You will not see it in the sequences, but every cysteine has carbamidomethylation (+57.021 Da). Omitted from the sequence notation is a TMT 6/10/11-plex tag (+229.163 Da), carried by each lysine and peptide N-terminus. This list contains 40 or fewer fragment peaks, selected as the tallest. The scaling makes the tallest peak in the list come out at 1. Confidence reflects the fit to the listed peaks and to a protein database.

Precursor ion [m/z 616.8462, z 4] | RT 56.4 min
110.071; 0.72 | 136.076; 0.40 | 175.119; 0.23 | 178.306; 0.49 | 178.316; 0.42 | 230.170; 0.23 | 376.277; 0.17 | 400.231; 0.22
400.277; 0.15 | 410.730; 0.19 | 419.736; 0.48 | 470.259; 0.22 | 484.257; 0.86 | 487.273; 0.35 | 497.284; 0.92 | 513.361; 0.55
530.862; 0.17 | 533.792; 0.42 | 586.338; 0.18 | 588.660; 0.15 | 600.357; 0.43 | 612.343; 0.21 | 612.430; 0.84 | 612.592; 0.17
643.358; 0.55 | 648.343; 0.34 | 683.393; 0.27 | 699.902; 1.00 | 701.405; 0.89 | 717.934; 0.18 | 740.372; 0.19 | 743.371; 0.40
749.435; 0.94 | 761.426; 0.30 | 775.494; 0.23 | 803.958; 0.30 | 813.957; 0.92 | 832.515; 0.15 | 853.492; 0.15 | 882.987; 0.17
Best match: EAGITHEVLNAKPENVER
Conf.: high, 99%
Lower-ranked matches: -
Modifications: only the fixed ones
Elemental formula: C101[13C]8H180N28[15N]2O34
Precursor mass error: +2.8 ppm
Explained intensity: 59%
Bond coverage: 10 of 17
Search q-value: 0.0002
Observed mass: 2463.356 Da
Order not shown by the fragments: E1-G3, A11-K12, P13-E17
Ion assignments: 110.071 = immonium H | 175.119 = y1+ | 230.170 = whole tag | 410.730 = b6-H2O++ | 419.736 = b6++ | 484.257 = b7++ | 487.273 = b3+ | 533.792 = b8++ | 586.338 = y8++ | 588.660 = y13+++ | 600.357 = b4+ | 612.343 = precursor-H2O++++ | 612.592 = precursor-NH3++++ | 643.358 = y9++ | 683.393 = b5-H2O+ | 699.902 = y10++ | 701.405 = b5+ | 743.371 = y6+ | 749.435 = y11++ | 813.957 = y12++
Probably co-isolated: VALVYGQM[+15.9949]NEPPGAR (3+, m/z 616.33): 400.231 = y4+ | 400.277 = b2+ | 497.284 = y5+ | 513.361 = b3+ | 612.430 = b4+ | 740.372 = y7+ | 775.494 = b5+ | 832.515 = b6+

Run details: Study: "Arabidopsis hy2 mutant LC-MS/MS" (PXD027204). The analysed material came from Arabidopsis thaliana. Sample conditions: strain: Col-4; material: seedlings; genotype: wild type; medium: half-strength Murashige and Skoog, 1% sucrose, agar; fraction: 5. The peptides result from digestion with trypsin. Instrument: Orbitrap Fusion Lumos (fragmentation by HCD).